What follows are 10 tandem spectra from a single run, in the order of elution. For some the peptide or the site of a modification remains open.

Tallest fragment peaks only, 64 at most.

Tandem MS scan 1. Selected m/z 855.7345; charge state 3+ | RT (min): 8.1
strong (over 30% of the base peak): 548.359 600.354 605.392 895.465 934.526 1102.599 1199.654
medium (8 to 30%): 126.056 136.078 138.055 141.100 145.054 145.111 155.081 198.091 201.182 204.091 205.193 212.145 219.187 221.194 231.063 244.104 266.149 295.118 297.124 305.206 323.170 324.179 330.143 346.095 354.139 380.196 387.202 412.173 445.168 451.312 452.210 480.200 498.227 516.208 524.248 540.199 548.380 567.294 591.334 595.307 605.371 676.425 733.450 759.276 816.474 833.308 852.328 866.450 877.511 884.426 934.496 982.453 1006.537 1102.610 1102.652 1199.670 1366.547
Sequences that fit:
#1 MYQGGAGGEVDDDAPPAGGSGAGPK(itraq8)	90%
What each peak is: 451.31 [y1]; 548.38 [y2]; 605.39 [y3]; 676.43 [y4]; 733.45 [y5]; 877.51 [y7]; 934.53 [y8]; 1102.61 [y10]; 1199.67 [y11]; 480.20 [b4]; 1366.55 [b14]; 591.33 [y11-H2O++]; 266.15 [internal APP]; 323.17 [internal PPAG]; 380.20 [internal PPAGG]; 136.08 [imm(Y)]

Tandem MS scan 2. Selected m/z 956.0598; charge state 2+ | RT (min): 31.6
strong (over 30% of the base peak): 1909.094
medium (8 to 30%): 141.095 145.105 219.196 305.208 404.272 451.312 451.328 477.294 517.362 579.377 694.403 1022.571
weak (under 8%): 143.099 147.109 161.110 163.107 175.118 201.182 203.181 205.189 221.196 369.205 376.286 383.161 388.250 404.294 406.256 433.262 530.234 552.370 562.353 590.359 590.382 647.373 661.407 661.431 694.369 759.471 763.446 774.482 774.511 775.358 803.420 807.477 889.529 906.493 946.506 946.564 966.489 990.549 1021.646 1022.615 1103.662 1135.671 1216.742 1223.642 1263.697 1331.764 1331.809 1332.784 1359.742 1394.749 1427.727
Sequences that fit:
#1 (itraq8)-TAIAIDTILN(deam)QK(itraq8) picked at isotope +1	90%
What each peak is: 451.31 [y1]; 579.38 [y2]; 694.40 [y3]; 807.48 [y4]; 406.26 [b1]; 477.29 [b2]; 590.38 [b3]; 661.41 [b4]; 774.51 [b5]; 889.53 [b6]; 1103.66 [b8]; 1216.74 [b9]; 1331.76 [b10]; 562.35 [y2-NH3]; 946.56 [parent-H2O++]

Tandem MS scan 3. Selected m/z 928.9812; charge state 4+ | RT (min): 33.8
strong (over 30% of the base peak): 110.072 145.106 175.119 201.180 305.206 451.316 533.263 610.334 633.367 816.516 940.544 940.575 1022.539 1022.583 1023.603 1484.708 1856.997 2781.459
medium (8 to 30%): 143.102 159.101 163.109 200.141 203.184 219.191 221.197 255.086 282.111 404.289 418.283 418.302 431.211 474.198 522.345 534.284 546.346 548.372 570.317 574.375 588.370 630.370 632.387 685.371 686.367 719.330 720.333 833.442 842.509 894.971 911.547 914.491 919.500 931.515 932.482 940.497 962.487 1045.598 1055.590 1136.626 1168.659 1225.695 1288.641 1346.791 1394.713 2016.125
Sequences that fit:
#1 (itraq8)-LGASPDSIAN(deam)GIPLEDFGHGHPDPNLTYAK(itraq8)	35%
#2 (itraq8)-LGASPDSIANGIPLEDFGHGHPDPNLTYAK(itraq8) picked at isotope +1	5%
A deamidated peptide is hard to tell from a heavier isotope of the unmodified one.
What each peak is for the leading candidate: 451.32 [y1]; 522.35 [y2]; 1225.70 [y8]; 2781.46 [y23]; 418.30 [b1]; 546.35 [b3]; 932.48 [b7]; 1045.60 [b8]; 914.49 [b7-H2O]; 110.07 [imm(H)]

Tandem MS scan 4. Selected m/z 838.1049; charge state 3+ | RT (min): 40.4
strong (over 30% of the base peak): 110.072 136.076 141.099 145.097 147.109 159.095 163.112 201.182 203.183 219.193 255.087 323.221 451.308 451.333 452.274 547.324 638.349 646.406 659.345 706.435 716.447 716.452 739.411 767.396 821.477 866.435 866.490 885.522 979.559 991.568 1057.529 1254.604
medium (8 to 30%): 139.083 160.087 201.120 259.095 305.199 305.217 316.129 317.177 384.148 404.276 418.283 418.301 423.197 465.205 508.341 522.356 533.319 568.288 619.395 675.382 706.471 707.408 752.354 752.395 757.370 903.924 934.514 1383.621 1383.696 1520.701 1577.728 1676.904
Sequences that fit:
#1 (itraq8)-FWEVIC(cam)DEHGIDPTGK(itraq8) picked at isotope +1	99%
What each peak is: 451.31 [y1]; 508.34 [y2]; 305.20 [y3++]; 706.44 [y4]; 821.48 [y5]; 991.57 [y7]; 452.27 [b1]; 638.35 [b2]; 767.40 [b3]; 979.56 [b5]; 1254.60 [b7]; 1383.62 [b8]; 1520.70 [b9]; 1577.73 [b10]; 739.41 [a3]; 423.20 [internal HGID]; 110.07 [imm(H)]

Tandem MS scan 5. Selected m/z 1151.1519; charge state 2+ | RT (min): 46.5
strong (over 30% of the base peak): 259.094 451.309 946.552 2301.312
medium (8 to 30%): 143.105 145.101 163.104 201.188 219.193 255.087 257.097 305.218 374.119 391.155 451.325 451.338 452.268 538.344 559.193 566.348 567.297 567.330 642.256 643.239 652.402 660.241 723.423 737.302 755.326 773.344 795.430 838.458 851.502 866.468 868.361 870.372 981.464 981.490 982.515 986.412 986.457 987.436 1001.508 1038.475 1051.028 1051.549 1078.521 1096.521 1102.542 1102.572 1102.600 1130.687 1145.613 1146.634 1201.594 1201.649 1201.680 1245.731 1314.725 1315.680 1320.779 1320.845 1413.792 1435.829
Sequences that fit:
#1 (itraq8)-FDIDAN(deam)GILSVTAIDK(itraq8)	70%
What each peak is: 451.33 [y1]; 566.35 [y2]; 851.50 [y5]; 1320.78 [y10]; 1435.83 [y11]; 567.30 [b2]; 795.43 [b4]; 866.47 [b5]; 981.49 [b6]; 567.33 [y8-NH3++]; 652.40 [a3]

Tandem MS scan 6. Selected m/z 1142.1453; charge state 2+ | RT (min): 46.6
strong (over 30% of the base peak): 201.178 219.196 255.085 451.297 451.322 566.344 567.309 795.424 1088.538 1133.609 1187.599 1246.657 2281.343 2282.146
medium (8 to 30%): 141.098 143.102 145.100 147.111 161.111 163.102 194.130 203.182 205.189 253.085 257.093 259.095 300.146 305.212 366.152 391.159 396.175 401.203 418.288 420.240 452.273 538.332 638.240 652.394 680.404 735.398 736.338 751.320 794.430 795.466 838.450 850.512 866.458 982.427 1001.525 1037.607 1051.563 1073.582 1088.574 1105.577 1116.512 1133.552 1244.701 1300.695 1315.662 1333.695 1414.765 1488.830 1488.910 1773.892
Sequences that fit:
#1 (itraq8)-FDIDAN(-nh3)GILSVTAIDK(itraq8)	70%
What each peak is: 451.32 [y1]; 566.34 [y2]; 1037.61 [y7]; 1488.83 [y12]; 452.27 [b1]; 567.31 [b2]; 680.40 [b3]; 795.42 [b4]; 866.46 [b5]; 1246.66 [b9]; 1333.70 [b10]; 1315.66 [b10-H2O]; 1414.77 [b11-H2O]; 652.39 [a3]; 1133.61 [parent-NH3++]; 401.20 [internal TAID]; 305.21 [intact tag]

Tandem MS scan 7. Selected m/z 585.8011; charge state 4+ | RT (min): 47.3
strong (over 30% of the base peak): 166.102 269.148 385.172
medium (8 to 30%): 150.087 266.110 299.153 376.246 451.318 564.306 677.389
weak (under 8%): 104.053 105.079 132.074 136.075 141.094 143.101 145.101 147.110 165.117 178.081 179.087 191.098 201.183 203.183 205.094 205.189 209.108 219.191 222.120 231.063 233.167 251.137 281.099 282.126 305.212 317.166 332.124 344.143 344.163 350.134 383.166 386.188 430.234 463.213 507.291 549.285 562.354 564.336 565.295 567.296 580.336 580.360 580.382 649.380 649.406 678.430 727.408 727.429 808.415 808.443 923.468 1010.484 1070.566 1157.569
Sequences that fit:
#1 (itraq8)-AMGIMN(deam)SFIN(deam)DIFEK(itraq8)	90%
#2 (itraq8)-AMGIMN(deam)SFINDIFEK(itraq8) picked at isotope +1	5%
A deamidated peptide is hard to tell from a heavier isotope of the unmodified one.
What each peak is for the leading candidate: 451.32 [y1]; 580.36 [y2]; 727.43 [y3]; 1070.57 [y6]; 376.25 [b1]; 507.29 [b2]; 564.31 [b3]; 677.39 [b4]; 808.44 [b5]; 923.47 [b6]; 1010.48 [b7]; 1157.57 [b8]; 562.35 [y2-H2O]; 104.05 [imm(M)]; 305.21 [intact tag]

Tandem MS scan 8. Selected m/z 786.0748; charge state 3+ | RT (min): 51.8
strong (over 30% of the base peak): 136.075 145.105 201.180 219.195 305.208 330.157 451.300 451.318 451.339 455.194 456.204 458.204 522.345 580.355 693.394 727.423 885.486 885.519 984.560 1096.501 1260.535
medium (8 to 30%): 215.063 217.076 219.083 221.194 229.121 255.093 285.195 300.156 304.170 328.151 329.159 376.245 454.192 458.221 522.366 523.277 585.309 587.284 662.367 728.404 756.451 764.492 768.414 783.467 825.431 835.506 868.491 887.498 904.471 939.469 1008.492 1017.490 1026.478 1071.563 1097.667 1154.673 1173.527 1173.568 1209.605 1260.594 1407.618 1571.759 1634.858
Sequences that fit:
#1 (itraq8)-AM(ox)GIMN(deam)SFINDIFEK(itraq8) picked at isotope +1	70%
#2 (itraq8)-AM(ox)GIMN(deam)SFIN(deam)DIFEK(itraq8)	20%
A deamidated peptide is hard to tell from a heavier isotope of the unmodified one.
What each peak is for the leading candidate: 451.32 [y1]; 580.36 [y2]; 727.42 [y3]; 376.25 [b1]; 523.28 [b2]; 693.39 [b4]; 939.47 [b6]; 1026.48 [b7]; 1173.57 [b8]; 1008.49 [b7-H2O]; 305.21 [intact tag]

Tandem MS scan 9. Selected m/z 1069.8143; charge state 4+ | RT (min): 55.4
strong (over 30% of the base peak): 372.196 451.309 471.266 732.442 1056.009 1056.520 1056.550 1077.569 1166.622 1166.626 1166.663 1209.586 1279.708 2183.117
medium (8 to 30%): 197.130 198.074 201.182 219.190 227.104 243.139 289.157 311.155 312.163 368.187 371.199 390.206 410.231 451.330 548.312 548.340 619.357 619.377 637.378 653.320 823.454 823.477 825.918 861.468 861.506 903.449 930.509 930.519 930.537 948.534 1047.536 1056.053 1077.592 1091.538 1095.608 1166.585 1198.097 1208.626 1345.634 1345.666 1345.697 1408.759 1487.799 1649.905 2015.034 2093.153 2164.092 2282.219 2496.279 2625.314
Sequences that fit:
#1 (itraq8)-TAAAIESFALEQLETNVAPPEVTELHGPDVMEEK(itraq8) picked at isotope +2	75%
#2 (itraq8)-TAAAIESFALEQLETN(deam)VAPPEVTELHGPDVMEEK(itraq8) picked at isotope +1	15%
A deamidated peptide is hard to tell from a heavier isotope of the unmodified one.
What each peak is for the leading candidate: 1208.63 [y8]; 1345.67 [y9]; 1056.05 [y16++]; 1091.54 [y17++]; 1198.10 [y19++]; 2496.28 [y20]; 2625.31 [y21]; 548.34 [b3]; 619.38 [b4]; 732.44 [b5]; 861.51 [b6]; 948.53 [b7]; 1095.61 [b8]; 1166.63 [b9]; 1279.71 [b10]; 1408.76 [b11]; 1649.91 [b13]; 1047.54 [y16-NH3++]; 2164.09 [y17-H2O]; 930.52 [b7-H2O]; 1077.59 [b8-H2O]; 653.32 [internal PPEVTE]; 1056.55 [y16++ isotope]

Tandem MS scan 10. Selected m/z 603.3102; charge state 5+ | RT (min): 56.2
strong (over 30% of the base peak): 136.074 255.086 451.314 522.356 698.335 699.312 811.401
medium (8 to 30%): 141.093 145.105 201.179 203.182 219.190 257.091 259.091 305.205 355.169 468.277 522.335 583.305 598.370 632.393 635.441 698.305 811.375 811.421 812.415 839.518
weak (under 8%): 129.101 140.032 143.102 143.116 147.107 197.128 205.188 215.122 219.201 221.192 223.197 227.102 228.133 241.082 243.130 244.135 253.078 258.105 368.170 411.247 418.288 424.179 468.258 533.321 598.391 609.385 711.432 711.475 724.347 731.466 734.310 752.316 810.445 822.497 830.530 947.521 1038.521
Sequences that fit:
#1 (itraq8)-YDDLPEQSFYMVGGIEEVIAK(itraq8) picked at isotope +1	70%
#2 (itraq8)-YDDLPEQ(deam)SFYMVGGIEEVIAK(itraq8)	15%
A deamidated peptide is hard to tell from a heavier isotope of the unmodified one.
What each peak is for the leading candidate: 522.36 [y2]; 635.44 [y3]; 468.28 [b1]; 583.31 [b2]; 698.34 [b3]; 811.42 [b4]; 228.13 [internal GGI]; 136.07 [imm(Y)]

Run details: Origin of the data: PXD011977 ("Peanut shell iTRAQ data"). Material from Arachis hypogaea was analysed. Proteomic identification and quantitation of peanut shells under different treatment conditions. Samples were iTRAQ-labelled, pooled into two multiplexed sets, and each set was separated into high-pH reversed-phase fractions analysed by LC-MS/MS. Proteolysis was carried out with trypsin. Measured on TripleTOF 5600.